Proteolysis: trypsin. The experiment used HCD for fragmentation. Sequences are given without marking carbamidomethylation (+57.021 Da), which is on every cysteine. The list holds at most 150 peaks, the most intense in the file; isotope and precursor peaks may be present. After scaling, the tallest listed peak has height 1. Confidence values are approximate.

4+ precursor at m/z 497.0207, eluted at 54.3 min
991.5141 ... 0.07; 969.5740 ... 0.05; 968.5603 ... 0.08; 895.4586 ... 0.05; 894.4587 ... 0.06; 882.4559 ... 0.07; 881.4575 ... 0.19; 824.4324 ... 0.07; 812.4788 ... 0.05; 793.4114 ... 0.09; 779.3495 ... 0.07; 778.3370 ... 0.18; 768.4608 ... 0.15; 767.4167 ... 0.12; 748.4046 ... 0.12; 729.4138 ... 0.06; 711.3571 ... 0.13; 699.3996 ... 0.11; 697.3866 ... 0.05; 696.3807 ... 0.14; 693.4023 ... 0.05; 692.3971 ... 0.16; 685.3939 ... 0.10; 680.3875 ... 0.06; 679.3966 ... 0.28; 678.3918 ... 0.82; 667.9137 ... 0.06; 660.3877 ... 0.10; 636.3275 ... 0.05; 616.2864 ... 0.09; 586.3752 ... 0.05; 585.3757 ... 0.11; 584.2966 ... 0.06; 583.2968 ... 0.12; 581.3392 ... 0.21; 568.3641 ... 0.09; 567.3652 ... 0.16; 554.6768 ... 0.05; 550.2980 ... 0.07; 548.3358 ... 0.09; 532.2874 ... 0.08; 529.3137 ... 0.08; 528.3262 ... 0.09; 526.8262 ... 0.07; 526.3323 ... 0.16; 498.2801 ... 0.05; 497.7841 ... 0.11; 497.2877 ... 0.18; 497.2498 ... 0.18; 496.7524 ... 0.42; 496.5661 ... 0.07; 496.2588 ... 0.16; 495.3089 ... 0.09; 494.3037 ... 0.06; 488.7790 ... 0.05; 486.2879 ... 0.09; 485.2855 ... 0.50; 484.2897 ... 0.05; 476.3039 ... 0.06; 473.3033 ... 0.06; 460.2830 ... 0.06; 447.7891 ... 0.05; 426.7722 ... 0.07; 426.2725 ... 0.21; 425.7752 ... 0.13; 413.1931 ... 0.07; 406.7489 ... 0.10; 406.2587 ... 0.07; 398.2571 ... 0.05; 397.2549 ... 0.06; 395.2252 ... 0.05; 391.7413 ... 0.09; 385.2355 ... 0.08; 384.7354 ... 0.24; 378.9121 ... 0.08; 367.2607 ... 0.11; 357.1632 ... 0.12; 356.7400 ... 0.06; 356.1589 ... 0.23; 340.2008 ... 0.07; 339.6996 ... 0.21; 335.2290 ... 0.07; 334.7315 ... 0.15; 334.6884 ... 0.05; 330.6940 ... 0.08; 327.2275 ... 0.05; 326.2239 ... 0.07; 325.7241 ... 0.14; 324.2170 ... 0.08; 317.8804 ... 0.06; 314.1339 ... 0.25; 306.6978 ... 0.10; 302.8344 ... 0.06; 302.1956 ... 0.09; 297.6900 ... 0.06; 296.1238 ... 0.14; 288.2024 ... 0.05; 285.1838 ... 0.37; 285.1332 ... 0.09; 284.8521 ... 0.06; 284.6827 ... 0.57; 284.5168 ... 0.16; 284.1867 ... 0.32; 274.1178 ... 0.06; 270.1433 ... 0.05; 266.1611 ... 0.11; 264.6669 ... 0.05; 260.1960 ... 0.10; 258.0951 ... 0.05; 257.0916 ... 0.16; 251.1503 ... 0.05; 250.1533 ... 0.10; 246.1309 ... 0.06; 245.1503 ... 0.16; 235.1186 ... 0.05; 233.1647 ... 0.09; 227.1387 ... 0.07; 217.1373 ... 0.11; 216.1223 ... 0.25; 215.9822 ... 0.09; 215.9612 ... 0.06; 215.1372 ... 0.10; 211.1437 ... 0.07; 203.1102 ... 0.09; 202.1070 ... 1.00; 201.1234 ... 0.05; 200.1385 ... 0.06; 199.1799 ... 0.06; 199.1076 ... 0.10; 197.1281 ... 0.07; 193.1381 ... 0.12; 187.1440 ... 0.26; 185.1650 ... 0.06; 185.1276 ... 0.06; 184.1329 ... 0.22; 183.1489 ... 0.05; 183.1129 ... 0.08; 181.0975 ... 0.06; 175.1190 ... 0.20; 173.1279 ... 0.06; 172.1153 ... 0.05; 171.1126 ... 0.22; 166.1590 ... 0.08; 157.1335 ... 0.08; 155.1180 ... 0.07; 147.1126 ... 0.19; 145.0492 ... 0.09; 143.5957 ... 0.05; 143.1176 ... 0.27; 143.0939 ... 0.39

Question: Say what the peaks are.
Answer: 147.11 y1+ +K | 397.25 y3+ +IH | 484.29 y4+ +S | 581.34 y5+ +P | 678.39 y6+ +P | 339.70 y6++ | 793.41 y7+ +D | 894.46 y8+ +T | 991.51 y9+ +P | 171.11 b2+ +AV | 583.30 b5+ +FHQ | 696.38 b6+ +L | 767.42 b7+ +A | 881.46 b8+ +N | 266.16 y2-H2O+ | 330.69 y6-H2O++ | 143.12 a2+ | 296.12 int(PTD-H2O) | 314.13 int(PTD) | 395.23 int(PPSI) | 413.19 int(FHQ) | 532.29 int(PPSIH) | 172.12 b2+ isotope | 340.20 y6++ isotope | 584.30 b5+ isotope | 679.40 y6+ isotope | 697.39 b6+ isotope | 882.46 b8+ isotope | 895.46 y8+ isotope

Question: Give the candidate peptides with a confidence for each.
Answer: AVFHQLANLPTDPPSIHK - 0.99

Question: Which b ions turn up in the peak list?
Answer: b2, b5, b6, b7 and b8.